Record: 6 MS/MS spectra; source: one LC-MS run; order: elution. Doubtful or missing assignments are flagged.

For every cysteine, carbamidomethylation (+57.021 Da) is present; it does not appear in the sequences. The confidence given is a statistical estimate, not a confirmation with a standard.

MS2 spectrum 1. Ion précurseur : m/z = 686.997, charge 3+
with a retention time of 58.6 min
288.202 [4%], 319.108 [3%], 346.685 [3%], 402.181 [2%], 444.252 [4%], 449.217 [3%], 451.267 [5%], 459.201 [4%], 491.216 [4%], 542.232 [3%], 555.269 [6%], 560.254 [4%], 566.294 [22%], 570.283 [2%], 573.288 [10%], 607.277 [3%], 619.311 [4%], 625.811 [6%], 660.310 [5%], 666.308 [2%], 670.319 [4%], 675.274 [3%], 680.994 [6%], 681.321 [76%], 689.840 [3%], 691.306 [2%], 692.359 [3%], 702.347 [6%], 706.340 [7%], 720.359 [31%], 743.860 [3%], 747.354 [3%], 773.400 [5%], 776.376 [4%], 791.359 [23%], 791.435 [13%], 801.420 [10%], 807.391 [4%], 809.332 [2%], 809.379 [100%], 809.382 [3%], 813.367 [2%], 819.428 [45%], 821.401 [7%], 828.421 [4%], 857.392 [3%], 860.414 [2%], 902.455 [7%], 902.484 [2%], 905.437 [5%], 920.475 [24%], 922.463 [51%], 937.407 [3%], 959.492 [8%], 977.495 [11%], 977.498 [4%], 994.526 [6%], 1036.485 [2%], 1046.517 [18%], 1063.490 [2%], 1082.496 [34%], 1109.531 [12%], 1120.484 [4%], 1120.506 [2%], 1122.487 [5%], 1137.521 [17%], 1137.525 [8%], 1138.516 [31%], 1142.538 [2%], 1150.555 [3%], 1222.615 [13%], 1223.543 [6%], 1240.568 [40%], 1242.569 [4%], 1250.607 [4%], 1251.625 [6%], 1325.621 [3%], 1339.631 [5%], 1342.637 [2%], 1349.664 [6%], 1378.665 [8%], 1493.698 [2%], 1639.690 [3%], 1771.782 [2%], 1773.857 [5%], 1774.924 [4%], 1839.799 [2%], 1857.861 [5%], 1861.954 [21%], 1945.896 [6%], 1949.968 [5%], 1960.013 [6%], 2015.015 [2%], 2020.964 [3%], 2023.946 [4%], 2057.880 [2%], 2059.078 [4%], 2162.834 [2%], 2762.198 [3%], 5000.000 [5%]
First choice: LSKDEFVTGCLQDDYLR
P(correct): 99%
What each peak is: 288.202 [y2]; 319.108 [int. TGC]; 402.181 [int. CLQ]; 444.252 [b4]; 451.267 [y3]; 459.201 [int. GCLQ]; 491.216 [int. DEFV]; 560.254 [b10-H2O^2]; 566.294 [y4]; 573.288 [b5]; 625.811 [b11^2]; 670.319 [y11^2]; 680.994 [precursor-H2O^3]; 681.321 [y5]; 689.840 [b12^2]; 692.359 [a6]; 702.347 [b6-H2O]; 720.359 [b6]; 743.860 [y12^2]; 747.354 [b13^2]; 791.359 [y6-H2O]; 791.435 [a7]; 801.420 [b7-H2O]; 809.379 [y6]; 819.428 [b7]; 902.455 [b8-H2O]; 905.437 [y7-NH3]; 920.475 [b8]; 922.463 [y7]; 959.492 [b9-H2O]; 977.495 [b9]; 1082.496 [y8]; 1109.531 [a10]; 1120.506 [b10-NH3]; 1122.487 [y9-NH3]; 1137.525 [b10]; 1222.615 [a11]; 1223.543 [y10-NH3]; 1240.568 [y10]; 1250.607 [b11]; 1339.631 [y11]; 1378.665 [b12]; 1493.698 [b13]; 1771.782 [b15]; 1945.896 [y16]

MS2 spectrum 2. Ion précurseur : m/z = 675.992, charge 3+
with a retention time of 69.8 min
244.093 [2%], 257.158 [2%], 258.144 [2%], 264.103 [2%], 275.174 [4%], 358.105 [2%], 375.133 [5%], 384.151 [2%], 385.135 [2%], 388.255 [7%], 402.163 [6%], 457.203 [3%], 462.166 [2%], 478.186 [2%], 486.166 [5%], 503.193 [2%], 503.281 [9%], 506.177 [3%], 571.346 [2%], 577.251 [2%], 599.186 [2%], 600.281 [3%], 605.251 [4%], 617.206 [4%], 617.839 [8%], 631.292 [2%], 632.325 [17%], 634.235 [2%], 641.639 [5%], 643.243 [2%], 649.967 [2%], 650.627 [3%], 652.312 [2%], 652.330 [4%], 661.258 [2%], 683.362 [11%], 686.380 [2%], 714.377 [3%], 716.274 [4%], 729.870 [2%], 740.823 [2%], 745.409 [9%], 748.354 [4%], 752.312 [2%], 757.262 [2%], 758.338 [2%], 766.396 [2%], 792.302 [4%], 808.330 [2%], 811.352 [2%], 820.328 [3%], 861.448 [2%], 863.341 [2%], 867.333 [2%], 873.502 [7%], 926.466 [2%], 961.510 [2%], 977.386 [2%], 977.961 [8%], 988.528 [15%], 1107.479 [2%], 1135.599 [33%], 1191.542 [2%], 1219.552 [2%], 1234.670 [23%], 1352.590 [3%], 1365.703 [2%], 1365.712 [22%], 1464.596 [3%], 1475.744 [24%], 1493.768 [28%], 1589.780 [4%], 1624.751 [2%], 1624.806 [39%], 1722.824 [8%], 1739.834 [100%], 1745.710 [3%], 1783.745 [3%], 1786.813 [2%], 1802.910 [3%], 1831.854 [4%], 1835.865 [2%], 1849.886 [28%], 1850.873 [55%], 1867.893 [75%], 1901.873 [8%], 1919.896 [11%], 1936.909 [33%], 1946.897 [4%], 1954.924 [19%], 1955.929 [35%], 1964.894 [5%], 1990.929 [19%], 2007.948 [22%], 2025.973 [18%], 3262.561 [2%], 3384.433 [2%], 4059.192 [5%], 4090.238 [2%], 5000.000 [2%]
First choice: AAQDM(ox)QMIFDKVEDIQK
P(correct): 99%
What each peak is: 258.144 [y2-NH3]; 275.174 [y2]; 388.255 [y3]; 462.166 [int. AQDM(ox)]; 503.281 [y4]; 617.839 [y10^2]; 632.325 [y5]; 643.243 [b6-H2O]; 652.312 [y16^3]; 661.258 [b6]; 683.362 [y11^2]; 792.302 [b7]; 811.352 [b14-NH3^2]; 977.961 [y16^2]; 1234.670 [y10]; 1365.712 [y11]; 1475.744 [y12-H2O]; 1493.768 [y12]; 1936.909 [y16-H2O]; 1954.924 [y16]; 1955.929 [y16 M+1]; 2025.973 [precursor]

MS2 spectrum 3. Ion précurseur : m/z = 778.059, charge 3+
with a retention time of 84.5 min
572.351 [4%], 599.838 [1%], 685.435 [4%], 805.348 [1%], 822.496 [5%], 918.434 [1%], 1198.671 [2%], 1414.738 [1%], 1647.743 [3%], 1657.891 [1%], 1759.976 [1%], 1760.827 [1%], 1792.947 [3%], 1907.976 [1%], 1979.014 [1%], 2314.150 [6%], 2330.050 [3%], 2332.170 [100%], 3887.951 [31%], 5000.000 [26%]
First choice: (pyro)-QLEADHQITDFTQHIINIGR
P(correct): 90%
What each peak is: 572.351 [y5]; 599.838 [y10^2]; 685.435 [y6]; 805.348 [b7]; 822.496 [y7]; 918.434 [b8]; 1198.671 [y10]; 1414.738 [y12]; 1647.743 [b14]; 1760.827 [b15]; 1792.947 [y15]; 1907.976 [y16]; 1979.014 [y17]; 2332.170 [precursor]

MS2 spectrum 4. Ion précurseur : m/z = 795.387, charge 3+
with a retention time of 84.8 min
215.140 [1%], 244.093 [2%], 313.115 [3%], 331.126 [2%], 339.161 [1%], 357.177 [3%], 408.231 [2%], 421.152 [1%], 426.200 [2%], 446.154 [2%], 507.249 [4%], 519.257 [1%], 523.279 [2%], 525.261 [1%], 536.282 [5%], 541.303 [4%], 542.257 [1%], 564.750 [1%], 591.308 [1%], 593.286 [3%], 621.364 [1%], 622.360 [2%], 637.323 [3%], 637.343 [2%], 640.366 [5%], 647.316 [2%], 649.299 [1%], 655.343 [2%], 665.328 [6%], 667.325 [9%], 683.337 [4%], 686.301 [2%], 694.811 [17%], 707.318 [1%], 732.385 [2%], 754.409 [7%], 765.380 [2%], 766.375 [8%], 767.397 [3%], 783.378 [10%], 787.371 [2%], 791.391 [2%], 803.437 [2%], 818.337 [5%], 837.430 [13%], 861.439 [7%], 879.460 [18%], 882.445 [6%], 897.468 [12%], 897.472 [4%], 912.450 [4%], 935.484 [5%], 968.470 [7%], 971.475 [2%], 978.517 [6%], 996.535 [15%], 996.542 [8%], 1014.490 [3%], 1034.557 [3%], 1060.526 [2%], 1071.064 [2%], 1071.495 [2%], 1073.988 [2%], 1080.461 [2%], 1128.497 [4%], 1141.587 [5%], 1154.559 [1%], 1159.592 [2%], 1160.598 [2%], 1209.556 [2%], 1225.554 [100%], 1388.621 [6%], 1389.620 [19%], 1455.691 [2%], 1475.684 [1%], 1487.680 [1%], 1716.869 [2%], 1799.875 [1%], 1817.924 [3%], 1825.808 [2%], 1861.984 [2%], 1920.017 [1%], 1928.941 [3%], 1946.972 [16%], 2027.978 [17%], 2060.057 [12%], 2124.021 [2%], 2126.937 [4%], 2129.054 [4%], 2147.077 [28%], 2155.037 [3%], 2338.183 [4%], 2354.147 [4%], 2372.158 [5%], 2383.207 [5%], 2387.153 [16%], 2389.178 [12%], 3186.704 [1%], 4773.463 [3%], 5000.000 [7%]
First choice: EINPASATLVYPCMGIMQFNK
P(correct): 99%
What each peak is: 215.140 [a2]; 357.177 [b3]; 421.152 [int. YPC]; 446.154 [int. PCMG]; 519.257 [y4-NH3]; 525.261 [b5]; 536.282 [y4]; 564.750 [y9^2]; 655.343 [a7]; 665.328 [b7-H2O]; 667.325 [y5]; 683.337 [b7]; 686.301 [y11-NH3^2]; 694.811 [y11^2]; 766.375 [b8-H2O]; 837.430 [y7]; 879.460 [b9-H2O]; 897.468 [b9]; 968.470 [y8]; 978.517 [b10-H2O]; 996.535 [b10]; 1014.490 [y18^2]; 1128.497 [y9]; 1141.587 [b11-H2O]; 1159.592 [b11]; 1160.598 [b11 M+1]; 1225.554 [y10]; 1388.621 [y11]; 1487.680 [y12]; 2027.978 [y18]; 2124.021 [b19]

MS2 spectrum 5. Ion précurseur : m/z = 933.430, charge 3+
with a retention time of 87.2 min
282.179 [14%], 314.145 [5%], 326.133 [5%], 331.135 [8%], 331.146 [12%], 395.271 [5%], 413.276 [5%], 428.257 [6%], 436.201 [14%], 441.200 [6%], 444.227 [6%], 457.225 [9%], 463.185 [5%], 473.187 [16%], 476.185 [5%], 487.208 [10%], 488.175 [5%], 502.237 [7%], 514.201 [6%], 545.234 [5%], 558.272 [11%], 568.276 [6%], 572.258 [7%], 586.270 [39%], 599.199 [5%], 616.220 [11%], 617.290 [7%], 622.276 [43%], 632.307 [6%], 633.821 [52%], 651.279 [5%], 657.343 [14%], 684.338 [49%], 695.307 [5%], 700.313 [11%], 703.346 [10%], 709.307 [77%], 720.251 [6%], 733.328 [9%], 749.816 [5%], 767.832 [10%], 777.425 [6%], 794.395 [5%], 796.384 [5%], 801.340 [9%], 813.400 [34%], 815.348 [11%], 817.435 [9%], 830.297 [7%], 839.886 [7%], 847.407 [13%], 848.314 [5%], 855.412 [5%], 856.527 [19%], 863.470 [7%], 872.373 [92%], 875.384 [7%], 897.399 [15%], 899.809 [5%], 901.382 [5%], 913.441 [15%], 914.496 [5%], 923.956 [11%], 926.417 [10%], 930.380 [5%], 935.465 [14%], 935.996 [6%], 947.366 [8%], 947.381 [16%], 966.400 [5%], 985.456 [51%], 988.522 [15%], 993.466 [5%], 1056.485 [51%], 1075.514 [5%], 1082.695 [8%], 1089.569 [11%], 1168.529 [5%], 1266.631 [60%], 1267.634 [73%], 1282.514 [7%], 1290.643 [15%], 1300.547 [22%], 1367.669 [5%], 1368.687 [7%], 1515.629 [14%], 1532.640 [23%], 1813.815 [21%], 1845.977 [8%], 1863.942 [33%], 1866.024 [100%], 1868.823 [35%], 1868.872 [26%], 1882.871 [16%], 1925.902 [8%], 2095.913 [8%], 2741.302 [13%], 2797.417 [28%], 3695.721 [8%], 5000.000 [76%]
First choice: VEEDIVQEDGGEMTPLALYSWCTR
P(correct): 99%
What each peak is: 282.179 [int. PLA]; 436.201 [y3]; 473.187 [b4]; 558.272 [a5]; 586.270 [b5]; 622.276 [y4]; 633.821 [y10^2]; 684.338 [y11^2]; 709.307 [y5]; 796.384 [b7-NH3]; 813.400 [b7]; 872.373 [y6]; 985.456 [y7]; 1056.485 [y8]; 1266.631 [y10]; 1267.634 [y10 M+1]; 1300.547 [b12]; 1367.669 [y11]; 1515.629 [b14-NH3]; 1532.640 [b14]; 1813.815 [b17]; 2095.913 [y18-H2O]

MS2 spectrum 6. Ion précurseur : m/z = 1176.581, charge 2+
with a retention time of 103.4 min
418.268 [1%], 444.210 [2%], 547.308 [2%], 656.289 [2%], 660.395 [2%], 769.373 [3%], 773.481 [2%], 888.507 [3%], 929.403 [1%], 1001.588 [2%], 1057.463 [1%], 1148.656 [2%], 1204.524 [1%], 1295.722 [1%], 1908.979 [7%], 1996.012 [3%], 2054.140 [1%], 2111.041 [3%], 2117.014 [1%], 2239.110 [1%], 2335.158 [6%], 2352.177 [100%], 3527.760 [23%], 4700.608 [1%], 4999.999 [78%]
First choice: GNFSAMGNFGFGIQEHIDLGIK
P(correct): 60%
What each peak is: no ion series assigned

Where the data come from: The sample is from Adineta vaga. The peptides result from digestion with trypsin. What were the spectra measured on? timsTOF Pro.